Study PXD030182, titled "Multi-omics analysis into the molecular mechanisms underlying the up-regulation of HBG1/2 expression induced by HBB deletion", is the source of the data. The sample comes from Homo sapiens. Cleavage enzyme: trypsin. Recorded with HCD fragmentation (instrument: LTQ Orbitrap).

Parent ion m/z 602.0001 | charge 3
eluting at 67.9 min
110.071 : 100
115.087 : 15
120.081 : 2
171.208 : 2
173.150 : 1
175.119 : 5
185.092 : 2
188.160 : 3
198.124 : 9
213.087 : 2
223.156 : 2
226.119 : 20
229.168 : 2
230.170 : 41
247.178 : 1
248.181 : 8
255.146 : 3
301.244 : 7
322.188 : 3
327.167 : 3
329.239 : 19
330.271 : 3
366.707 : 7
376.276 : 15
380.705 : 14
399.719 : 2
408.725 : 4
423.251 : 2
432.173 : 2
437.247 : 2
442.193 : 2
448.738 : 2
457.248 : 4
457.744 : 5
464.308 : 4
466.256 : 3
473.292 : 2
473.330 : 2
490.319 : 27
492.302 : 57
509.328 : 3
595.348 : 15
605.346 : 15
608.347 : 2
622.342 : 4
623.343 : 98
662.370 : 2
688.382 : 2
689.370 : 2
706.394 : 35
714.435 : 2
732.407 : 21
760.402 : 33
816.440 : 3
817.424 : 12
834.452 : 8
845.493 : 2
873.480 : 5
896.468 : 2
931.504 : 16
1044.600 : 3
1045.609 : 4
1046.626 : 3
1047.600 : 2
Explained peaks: 376.276 y1; 490.319 y2; 605.346 y3; 706.394 y4; 834.452 y5; 931.504 y6; 466.256 y6 2+; 329.239 b1; 492.302 b2; 623.343 b3; 760.402 b4; 380.705 b4 2+; 873.480 b5; 437.247 b5 2+; 473.292 y2-NH3; 688.382 y4-H2O; 689.370 y4-NH3; 816.440 y5-H2O; 817.424 y5-NH3; 408.725 y5-H2O 2+; 457.248 y6-H2O 2+; 457.744 y6-NH3 2+; 301.244 a1; 464.308 a2; 595.348 a3; 732.407 a4; 845.493 a5; 198.124 PQ-CO internal; 226.119 PQ internal; 327.167 PQT internal; 432.173 YMH internal; 442.193 PQTD internal; 110.071 H immonium; 230.170 intact tag
Putative IDs:
  [+229.1629]-VYMHLPQTDNK[+229.1629] 99%
Mods: a TMT 6/10/11-plex tag on the N-terminus and a TMT 6/10/11-plex tag on K11 | Chemical formula: C75[13C]8H132N18[15N]2O22S | Mass error: +1.7 ppm | Share of listed intensity explained: 86% | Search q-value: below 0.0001 | Protein match: DNA-directed RNA polymerase II subunit RPB1 (POLR2A, P24928) | Species: Homo sapiens | Residues whose order the peaks leave open: none